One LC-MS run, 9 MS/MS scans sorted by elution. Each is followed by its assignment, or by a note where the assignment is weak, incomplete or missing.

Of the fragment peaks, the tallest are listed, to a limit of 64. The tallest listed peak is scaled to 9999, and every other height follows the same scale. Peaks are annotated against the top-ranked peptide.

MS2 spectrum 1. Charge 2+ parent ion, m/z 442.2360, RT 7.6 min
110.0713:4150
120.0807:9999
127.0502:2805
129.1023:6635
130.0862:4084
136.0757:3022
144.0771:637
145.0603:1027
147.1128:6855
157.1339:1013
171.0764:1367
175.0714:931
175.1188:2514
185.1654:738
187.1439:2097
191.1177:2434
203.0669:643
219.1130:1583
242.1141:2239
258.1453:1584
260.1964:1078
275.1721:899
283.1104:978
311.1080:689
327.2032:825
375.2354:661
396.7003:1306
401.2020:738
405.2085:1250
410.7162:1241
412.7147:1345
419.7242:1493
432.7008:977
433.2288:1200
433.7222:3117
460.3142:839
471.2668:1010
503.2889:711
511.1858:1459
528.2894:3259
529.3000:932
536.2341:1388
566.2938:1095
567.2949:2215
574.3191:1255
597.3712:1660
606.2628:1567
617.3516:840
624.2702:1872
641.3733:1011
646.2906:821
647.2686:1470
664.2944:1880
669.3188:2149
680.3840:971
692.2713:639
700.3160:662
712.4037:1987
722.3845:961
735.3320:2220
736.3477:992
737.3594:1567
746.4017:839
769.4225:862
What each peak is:
Imm-H	110.0713
y(1)-H2O	129.1023
y(1)-NH3	130.0862
a(1)	144.0771
y(1)	147.1128
y(2)	260.1964
p-H2O++	433.2288
p-NH3++	433.7222
y(4)	460.3142
b(4)	511.1858
y(5)	597.3712
b(5)-H2O	606.2628
b(5)	624.2702
y(6)	712.4037
b(6)	737.3594
Hits:
1) [Carbamidomethyl]-NDHSLLK: uncertain, 60%
2) ND[Carbamidomethyl]HSLLK: outside chance, 10%
These differ only in where the modification sits.

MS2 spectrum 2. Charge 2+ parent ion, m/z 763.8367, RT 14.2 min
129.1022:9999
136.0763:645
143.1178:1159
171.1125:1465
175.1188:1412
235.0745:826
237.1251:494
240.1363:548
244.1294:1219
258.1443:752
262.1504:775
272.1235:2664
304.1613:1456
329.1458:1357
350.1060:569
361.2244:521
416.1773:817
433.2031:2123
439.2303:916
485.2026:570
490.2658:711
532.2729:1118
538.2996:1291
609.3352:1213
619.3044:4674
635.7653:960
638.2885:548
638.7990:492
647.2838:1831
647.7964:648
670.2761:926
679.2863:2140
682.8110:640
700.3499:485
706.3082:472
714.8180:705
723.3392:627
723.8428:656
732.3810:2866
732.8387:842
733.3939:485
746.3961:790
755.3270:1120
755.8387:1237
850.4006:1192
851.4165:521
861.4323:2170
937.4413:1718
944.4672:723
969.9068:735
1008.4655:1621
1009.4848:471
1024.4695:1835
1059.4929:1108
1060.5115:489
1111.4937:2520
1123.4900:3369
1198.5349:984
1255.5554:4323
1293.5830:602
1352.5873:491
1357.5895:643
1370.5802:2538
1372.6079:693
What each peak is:
a(1)	129.1022
y(1)	175.1188
a(2)	244.1294
y(2)	262.1504
b(2)	272.1235
b(3)	329.1458
b(4)	416.1773
b(5)-H2O	485.2026
y(4)	490.2658
p-NH3++	755.3270
y(7)	850.4006
y(8)	937.4413
y(9)	1024.4695
y(10)	1111.4937
y(11)	1198.5349
y(12)	1255.5554
y(13)	1370.5802
Hits:
1) [Carbamidomethyl]-VDGSSSSSSWEVSR: probable, 85%
Molecular formula: C61H95N19O27 | Calculated monoisotopic mass: 1525.6645 Da | Precursor mass error: -3.7 ppm | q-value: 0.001

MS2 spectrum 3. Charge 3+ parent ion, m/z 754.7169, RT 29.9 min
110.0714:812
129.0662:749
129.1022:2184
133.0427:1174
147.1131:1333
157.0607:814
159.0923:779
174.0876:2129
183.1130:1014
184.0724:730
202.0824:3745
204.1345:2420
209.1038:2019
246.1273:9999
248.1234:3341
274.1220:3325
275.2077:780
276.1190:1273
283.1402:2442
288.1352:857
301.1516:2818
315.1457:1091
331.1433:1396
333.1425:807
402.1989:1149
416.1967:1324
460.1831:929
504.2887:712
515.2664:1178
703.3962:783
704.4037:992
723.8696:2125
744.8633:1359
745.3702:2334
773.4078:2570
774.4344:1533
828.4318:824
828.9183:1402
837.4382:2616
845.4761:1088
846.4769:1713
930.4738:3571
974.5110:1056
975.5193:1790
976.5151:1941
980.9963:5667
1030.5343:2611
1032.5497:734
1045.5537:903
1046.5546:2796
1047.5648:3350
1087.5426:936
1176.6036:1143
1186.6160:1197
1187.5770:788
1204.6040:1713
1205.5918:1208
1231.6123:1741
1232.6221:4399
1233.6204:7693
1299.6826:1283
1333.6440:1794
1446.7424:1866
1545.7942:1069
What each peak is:
y(1)-H2O	129.1022
y(1)	147.1131
Imm-W	159.0923
a(2)	174.0876
b(2)-H2O	184.0724
b(2)	202.0824
y(2)	275.2077
b(3)-H2O	283.1402
b(3)	301.1516
b(4)	402.1989
int(TWQ)	416.1967
y(12)++	723.8696
y(13)++	773.4078
y(14)-H2O++	828.4318
y(14)-NH3++	828.9183
y(14)++	837.4382
y(15)++	930.4738
y(16)++	980.9963
y(17)++	1030.5343
y(8)	1032.5497
y(10)-NH3	1187.5770
y(10)	1204.6040
y(11)	1333.6440
y(12)	1446.7424
y(13)	1545.7942
Hits:
1) NSVTWQVIEGDEEKEELKK isolated at M+1: secure, 99%
Molecular formula: C98H157N25O36 | Calculated monoisotopic mass: 2260.1223 Da | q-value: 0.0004

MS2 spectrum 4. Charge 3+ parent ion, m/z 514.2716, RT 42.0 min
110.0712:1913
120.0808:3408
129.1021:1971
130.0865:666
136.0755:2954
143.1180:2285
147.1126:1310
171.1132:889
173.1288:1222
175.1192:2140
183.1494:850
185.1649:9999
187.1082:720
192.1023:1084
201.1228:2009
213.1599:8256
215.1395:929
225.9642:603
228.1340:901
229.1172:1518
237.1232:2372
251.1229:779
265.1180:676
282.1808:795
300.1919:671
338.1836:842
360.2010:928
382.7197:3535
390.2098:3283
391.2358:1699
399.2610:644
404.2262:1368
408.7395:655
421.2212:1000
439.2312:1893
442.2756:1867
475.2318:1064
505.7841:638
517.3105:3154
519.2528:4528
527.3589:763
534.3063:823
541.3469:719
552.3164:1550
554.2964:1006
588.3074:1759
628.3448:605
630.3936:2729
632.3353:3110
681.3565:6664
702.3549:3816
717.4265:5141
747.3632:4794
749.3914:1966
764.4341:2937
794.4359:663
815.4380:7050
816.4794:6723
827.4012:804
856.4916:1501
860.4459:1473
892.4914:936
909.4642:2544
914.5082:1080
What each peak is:
y(1)	175.1192
b(2)	228.1340
y(4)-H2O++	251.1229
b(3)-H2O	338.1836
y(3)	390.2098
b(4)-H2O	421.2212
b(4)	439.2312
y(4)	519.2528
b(5)-H2O	534.3063
b(5)	552.3164
y(5)	632.3353
b(6)	681.3565
y(6)	747.3632
b(7)	794.4359
y(7)	860.4459
b(8)	909.4642
Hits:
1) QVQT[Dehydrated]LEIDLESQR: probable, 85%
Molecular formula: C65H109N19O24 | Calculated monoisotopic mass: 1539.7893 Da | Precursor mass error: +2.4 ppm | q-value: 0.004

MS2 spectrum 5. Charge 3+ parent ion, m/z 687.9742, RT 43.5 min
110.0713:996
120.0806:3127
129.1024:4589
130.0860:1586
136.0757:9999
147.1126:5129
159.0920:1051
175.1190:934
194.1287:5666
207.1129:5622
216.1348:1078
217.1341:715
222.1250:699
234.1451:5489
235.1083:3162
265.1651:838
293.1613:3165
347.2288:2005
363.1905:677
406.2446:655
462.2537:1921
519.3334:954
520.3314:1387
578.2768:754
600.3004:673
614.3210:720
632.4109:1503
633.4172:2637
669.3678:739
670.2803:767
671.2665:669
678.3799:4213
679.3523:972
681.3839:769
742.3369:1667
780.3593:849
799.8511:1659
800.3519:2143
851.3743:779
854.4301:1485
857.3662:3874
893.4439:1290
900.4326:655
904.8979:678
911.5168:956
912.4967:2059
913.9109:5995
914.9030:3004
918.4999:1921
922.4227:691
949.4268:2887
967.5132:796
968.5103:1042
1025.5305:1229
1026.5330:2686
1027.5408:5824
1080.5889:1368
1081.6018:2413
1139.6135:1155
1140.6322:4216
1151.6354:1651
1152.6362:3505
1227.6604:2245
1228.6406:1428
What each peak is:
Imm-F	120.0806
y(1)-H2O	129.1024
y(1)-NH3	130.0860
Imm-Y	136.0757
y(1)	147.1126
a(2)	207.1129
b(2)	235.1083
y(3)	363.1905
y(12)++	742.3369
y(13)++	799.8511
y(13)++ 13C	800.3519
y(7)	851.3743
y(14)++	857.3662
y(15)-H2O++	904.8979
y(15)++	913.9109
y(16)++	949.4268
Hits:
1) YALDDAEERFPEFDTDK isolated at M+1: secure, 99%
Molecular formula: C91H129N21O34 | Calculated monoisotopic mass: 2059.9011 Da | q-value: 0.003

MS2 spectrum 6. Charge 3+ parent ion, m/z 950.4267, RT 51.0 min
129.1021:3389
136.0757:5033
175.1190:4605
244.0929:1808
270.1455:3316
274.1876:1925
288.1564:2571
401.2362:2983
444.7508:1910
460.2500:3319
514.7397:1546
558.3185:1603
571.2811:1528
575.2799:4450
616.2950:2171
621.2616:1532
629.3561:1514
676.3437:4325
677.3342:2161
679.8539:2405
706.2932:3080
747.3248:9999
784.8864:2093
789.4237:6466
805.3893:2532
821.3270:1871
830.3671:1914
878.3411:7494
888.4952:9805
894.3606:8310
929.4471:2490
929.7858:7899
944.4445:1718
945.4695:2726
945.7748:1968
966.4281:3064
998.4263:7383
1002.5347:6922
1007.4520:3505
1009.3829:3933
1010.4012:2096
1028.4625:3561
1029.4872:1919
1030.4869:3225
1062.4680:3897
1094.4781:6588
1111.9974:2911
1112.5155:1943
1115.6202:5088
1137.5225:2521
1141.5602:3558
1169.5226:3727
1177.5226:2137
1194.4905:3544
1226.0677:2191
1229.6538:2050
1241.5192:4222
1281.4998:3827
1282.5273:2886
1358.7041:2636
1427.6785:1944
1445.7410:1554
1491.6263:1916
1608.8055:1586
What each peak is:
y(1)	175.1190
b(9)++	514.7397
b(10)++	571.2811
b(6)	616.2950
y(6)	706.2932
b(14)++	784.8864
y(7)	821.3270
y(8)	878.3411
y(9)	1009.3829
b(9)	1028.4625
b(10)	1141.5602
y(12)	1281.4998
Hits:
1) AASEKEPWEILENASGQMGN[Deamidated]GGEC[Carbamidomethyl]QR: probable, 90%
Molecular formula: C116H181N35O45S2 | Calculated monoisotopic mass: 2848.2392 Da | Precursor mass error: +6.7 ppm | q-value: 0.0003

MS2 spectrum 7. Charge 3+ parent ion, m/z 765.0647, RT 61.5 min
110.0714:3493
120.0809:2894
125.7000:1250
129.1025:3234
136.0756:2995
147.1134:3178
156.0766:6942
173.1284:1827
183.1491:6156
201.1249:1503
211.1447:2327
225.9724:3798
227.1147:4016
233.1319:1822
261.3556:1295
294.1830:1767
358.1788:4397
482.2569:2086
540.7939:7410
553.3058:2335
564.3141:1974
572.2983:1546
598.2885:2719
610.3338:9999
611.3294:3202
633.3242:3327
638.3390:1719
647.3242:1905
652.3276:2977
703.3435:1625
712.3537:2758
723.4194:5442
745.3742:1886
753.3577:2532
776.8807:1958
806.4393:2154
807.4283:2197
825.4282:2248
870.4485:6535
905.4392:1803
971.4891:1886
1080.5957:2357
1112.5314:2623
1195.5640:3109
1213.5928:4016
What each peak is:
Imm-H	110.0714
Imm-F	120.0809
y(1)	156.0766
int(PI-CO)	183.1491
int(PI)	211.1447
y(2)	227.1147
int(PIM[Oxidation])	358.1788
y(11)++	540.7939
y(6)	553.3058
b(11)-H2O++	598.2885
y(7)	610.3338
b(6)	712.3537
y(8)	723.4194
b(14)-H2O++	776.8807
b(7)-H2O	807.4283
b(7)	825.4282
y(9)	870.4485
y(11)	1080.5957
b(10)	1112.5314
b(11)-H2O	1195.5640
b(11)	1213.5928
Hits:
1) ELANHFLTEGTPIM[Oxidation]IGGGVLAH: probable, 90%
Molecular formula: C102H161N27O31S | Calculated monoisotopic mass: 2292.1573 Da | Precursor mass error: +6.5 ppm | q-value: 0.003 | Peptide ends: one end was not made by the enzyme

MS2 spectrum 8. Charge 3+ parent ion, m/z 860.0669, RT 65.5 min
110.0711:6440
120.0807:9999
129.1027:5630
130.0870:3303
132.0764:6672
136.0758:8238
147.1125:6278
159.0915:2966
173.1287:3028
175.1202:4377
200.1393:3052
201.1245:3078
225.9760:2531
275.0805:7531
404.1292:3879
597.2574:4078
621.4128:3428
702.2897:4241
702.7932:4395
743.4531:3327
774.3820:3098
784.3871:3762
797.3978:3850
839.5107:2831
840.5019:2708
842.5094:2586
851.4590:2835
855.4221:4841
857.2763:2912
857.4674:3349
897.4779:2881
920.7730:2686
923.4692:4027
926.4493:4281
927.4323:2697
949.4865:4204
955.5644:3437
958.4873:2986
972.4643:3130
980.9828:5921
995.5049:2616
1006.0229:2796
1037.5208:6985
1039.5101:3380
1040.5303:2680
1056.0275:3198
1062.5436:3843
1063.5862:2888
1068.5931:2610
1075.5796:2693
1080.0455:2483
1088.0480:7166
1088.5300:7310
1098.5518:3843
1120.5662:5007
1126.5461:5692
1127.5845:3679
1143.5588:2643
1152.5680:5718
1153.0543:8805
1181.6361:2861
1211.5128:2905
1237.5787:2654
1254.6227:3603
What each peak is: no ion series assigned
Hits: no peptide assigned

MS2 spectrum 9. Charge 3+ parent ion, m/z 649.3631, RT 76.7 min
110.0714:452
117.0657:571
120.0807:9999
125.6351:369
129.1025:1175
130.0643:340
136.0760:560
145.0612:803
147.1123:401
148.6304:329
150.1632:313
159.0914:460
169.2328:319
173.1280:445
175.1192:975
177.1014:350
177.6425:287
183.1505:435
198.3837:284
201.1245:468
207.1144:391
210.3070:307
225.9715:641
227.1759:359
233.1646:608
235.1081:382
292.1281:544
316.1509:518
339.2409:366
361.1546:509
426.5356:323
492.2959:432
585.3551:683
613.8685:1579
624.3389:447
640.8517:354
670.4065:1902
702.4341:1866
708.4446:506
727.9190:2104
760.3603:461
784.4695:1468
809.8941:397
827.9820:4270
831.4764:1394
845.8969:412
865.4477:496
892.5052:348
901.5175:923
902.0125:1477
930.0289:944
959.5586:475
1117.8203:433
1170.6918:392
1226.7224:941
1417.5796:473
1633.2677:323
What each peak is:
a(2)	117.0657
Imm-F	120.0807
b(2)	145.0612
int(SL-CO)	173.1280
y(1)	175.1192
int(SL)	201.1245
int(FS-CO)	207.1144
int(FS)	235.1081
b(3)	292.1281
int(SLD)	316.1509
int(PLK)	339.2409
b(4)-H2O	361.1546
y(4)	492.2959
y(10)++	585.3551
y(11)++	613.8685
y(12)++	670.4065
y(6)	702.4341
y(13)++	727.9190
y(14)++	784.4695
y(15)++	827.9820
y(7)	831.4764
y(16)-H2O++	892.5052
y(16)++	901.5175
y(16)++ 13C	902.0125
y(17)++	930.0289
y(8)	959.5586
y(11)	1226.7224
Hits:
1) SGFSLDLGPLKEPLGFIR: secure, 99%
Molecular formula: C91H144N22O25 | Calculated monoisotopic mass: 1945.0673 Da | Precursor mass error: +0.1 ppm | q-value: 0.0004 | Peptide ends: one end was not made by the enzyme

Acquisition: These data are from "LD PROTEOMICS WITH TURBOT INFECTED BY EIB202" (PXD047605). organism=Scophthalmus maximus. Sample conditions: material: liver lipid droplets; time: 48 hours post-injection; treatment: PBS injection (control). Cleavage enzyme: trypsin. Note that the data were acquired on Q Exactive HF with HCD fragmentation.